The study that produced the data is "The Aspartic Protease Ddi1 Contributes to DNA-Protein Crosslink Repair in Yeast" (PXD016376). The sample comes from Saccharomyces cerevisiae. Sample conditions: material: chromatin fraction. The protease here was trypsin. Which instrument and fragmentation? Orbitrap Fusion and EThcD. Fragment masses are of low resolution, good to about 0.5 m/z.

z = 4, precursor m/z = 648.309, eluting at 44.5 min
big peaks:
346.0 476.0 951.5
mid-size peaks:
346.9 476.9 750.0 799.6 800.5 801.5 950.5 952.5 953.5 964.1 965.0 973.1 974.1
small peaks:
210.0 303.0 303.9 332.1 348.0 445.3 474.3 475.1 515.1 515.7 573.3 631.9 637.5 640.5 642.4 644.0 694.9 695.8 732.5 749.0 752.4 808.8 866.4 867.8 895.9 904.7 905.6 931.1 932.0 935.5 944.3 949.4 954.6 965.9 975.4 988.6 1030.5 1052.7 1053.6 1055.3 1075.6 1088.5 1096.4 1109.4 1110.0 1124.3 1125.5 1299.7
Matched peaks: z_9 = 1088.5, c_4 = 474.3, c_12++ = 694.9
Sequences that fit: {"GYHVQVTARDEDDLDENELLMK": 0.90}
Modified residues: none
Chemical formula: C109H172N30O41S
Explained intensity: 2%
Cleavages seen: 3 of 21
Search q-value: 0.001
Protein: Actin-binding protein (ABP1, P15891)
Protein positions: 113-134
Species: Saccharomyces cerevisiae
Measured neutral mass: 2589.207 Da
Residues the ladder does not order: G1-V4, Q5-D12, L14-K22